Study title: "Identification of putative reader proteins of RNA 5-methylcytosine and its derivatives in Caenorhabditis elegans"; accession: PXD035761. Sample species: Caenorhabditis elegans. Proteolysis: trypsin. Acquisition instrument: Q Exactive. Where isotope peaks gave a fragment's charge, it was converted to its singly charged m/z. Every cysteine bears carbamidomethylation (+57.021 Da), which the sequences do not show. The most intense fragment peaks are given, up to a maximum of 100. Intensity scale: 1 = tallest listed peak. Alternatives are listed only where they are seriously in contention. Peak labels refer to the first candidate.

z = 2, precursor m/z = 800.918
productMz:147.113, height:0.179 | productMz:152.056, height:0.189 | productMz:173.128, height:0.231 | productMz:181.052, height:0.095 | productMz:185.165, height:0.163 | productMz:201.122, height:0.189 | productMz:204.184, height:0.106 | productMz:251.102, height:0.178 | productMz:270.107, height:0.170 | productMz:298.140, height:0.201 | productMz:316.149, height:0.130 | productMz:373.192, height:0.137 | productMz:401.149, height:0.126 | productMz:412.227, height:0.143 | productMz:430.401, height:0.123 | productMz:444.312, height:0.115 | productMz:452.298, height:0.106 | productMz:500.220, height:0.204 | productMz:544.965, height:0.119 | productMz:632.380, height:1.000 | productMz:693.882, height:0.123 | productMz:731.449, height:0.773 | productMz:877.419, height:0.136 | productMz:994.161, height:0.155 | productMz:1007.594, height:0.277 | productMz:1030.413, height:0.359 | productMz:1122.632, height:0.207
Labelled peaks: 147.113 -> y1+, 173.128 -> a2+, 201.122 -> b2+, 298.140 -> b3-H2O+, 316.149 -> b3+, 373.192 -> internal-GMAL, 444.312 -> y4+, 632.380 -> y6+, 731.449 -> y7+, 1007.594 -> y9+, 1122.632 -> y10+
Suggested sequence: LSDYDYLVGMALIK
Posterior probability: 99%
Modified residues: none; Bonds covered: 8 of 13; Protein match: DNA topoisomerase 2 top-2 (top-2, Q23670); Location: 1170-1183; Species: Caenorhabditis elegans; Order not shown by the fragments: L1-S2, Y6-L7, G9-M10, A11-I13